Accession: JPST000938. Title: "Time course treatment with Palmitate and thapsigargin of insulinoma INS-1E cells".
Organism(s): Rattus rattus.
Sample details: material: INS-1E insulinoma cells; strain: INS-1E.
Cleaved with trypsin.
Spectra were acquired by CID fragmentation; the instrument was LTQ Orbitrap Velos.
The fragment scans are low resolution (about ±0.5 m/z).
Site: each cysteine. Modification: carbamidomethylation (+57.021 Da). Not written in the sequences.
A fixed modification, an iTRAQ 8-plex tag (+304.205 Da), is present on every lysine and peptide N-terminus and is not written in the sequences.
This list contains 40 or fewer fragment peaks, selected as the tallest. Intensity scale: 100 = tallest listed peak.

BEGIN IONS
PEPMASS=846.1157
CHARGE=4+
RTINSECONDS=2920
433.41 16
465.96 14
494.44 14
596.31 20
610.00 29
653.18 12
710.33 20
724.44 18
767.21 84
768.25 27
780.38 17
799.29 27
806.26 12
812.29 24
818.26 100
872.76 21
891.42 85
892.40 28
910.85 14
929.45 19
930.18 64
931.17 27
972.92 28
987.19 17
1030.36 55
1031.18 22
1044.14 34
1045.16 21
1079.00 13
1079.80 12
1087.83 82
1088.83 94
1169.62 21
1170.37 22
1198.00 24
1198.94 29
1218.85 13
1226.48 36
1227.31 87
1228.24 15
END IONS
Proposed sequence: GAYGGGYGGYDDYNGYNDGYGFGSDRFGR
Posterior probability: 0.99
Alternatives: nothing close
PTMs: only the fixed ones
Calculated mass: 3380.4338 Da
Bond coverage: 12 of 28
Observed mass: 3380.434 Da
Peak labels: 724.44: y13++; 806.26: y14++; 972.92: y17++; 1030.36: y18++; 1087.83: y19++; 1169.62: y20++; 1198.00: y21++; 1226.48: y22++; 818.26: y22+++; 929.45: y26+++; 596.31: b3+; 653.18: b4+; 710.33: b5+; 767.21: b6+; 930.18: b7+; 987.19: b8+; 1044.14: b9+; 891.42: y16++ or y24+++; 768.25: b6+ isotope; 931.17: b7+ isotope; 1045.16: b9+ isotope